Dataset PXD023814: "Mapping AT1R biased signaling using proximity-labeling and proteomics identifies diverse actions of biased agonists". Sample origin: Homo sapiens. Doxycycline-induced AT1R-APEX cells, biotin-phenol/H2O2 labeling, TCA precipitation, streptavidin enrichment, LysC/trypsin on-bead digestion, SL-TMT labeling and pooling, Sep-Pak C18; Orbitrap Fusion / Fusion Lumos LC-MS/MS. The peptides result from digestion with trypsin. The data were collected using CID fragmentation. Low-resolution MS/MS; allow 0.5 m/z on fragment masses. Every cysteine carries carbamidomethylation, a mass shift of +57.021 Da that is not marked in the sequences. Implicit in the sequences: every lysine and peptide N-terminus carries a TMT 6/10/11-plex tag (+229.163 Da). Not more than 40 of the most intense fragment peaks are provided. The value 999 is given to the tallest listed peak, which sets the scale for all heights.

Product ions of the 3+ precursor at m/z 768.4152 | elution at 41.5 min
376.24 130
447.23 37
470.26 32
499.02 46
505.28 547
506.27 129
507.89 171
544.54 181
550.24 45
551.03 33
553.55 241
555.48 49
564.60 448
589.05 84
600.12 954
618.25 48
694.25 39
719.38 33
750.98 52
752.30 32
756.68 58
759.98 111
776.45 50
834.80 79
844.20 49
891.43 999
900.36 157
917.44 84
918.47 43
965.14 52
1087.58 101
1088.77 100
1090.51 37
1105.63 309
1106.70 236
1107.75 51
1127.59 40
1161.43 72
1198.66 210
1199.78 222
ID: SQETQGGPLAPMTGTIEK
Probability correct: 99%
Mods: only the fixed ones
Formula: C93[13C]8H169N23[15N]2O33S
Calculated mass: 2302.2244 Da
Error: -0.3 ppm
Share of listed intensity explained: 80%
Bonds covered: 10 of 17
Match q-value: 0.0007
Peptide ends: one end was not made by the enzyme
Labelled peaks: y1 (376.24) | y2 (505.28) | y3 (618.25) | y4 (719.38) | y5 (776.45) | y8 (1105.63) | y8^2+ (553.55) | y9^2+ (589.05) | y13^2+ (750.98) | b7 (917.44) | b8^2+ (507.89) | b9 (1127.59) | b9^2+ (564.60) | b10 (1198.66) | b10^2+ (600.12) | y8-H2O (1087.58) | b9-H2O^2+ (555.48) | b16-H2O^2+ (891.43) | b7-NH3 or b16^2+ (900.36) | y2 M+1 (506.27) | b7 M+1 (918.47) | y8 M+1 (1106.70)